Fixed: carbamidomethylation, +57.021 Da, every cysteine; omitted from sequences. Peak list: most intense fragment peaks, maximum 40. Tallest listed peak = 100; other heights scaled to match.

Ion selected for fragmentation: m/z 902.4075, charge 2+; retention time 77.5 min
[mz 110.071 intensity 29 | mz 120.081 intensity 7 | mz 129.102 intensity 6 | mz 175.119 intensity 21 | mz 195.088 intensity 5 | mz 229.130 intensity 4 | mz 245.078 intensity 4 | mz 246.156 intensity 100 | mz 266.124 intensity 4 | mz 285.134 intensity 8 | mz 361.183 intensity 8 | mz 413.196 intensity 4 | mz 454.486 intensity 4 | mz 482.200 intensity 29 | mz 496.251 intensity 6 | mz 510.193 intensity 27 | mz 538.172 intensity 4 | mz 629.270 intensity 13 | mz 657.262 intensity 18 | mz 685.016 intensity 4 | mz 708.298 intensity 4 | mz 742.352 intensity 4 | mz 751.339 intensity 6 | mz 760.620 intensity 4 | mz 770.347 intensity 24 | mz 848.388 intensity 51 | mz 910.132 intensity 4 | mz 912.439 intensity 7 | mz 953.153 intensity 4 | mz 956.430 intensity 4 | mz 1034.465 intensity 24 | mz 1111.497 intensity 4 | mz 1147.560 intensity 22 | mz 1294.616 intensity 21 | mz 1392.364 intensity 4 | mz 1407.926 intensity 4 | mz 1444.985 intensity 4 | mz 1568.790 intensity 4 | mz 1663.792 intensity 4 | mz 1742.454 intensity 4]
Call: DEAGHFLWPGFGEN[+0.9840]AR
Match confidence: 0.99
Chemical formula: C82H110N22O25
Calculated monoisotopic mass: 1802.8012 Da
Share of listed intensity explained: 85%
Organism: Homo sapiens
Measured neutral mass: 1802.800 Da
Stretches of unproven order: D1-E2, A3-H5, G10-E13
Matched peaks: 110.071 -> immonium H | 120.081 -> immonium F | 175.119 -> y1 | 195.088 -> internal GH | 229.130 -> y2-NH3 | 245.078 -> b2 | 246.156 -> y2 | 266.124 -> internal AGH | 285.134 -> internal HF | 361.183 -> y3 | 413.196 -> internal AGHF | 482.200 -> a5 | 510.193 -> b5 | 629.270 -> a6 | 657.262 -> b6 | 742.352 -> a7 | 751.339 -> y7 | 770.347 -> b7 | 848.388 -> y8 | 956.430 -> b8 | 1034.465 -> y9 | 1147.560 -> y10 | 1294.616 -> y11

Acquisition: Organism of origin: Homo sapiens. Recorded for this sample: clinical group: histologically normal; time: adult; material: liver; extract: basic reversed-phase peptide fractionation; method: basic reversed-phase fractionation, LTQ Orbitrap Elite; fraction: 22. Proteins were digested with trypsin. Fragmentation type: HCD.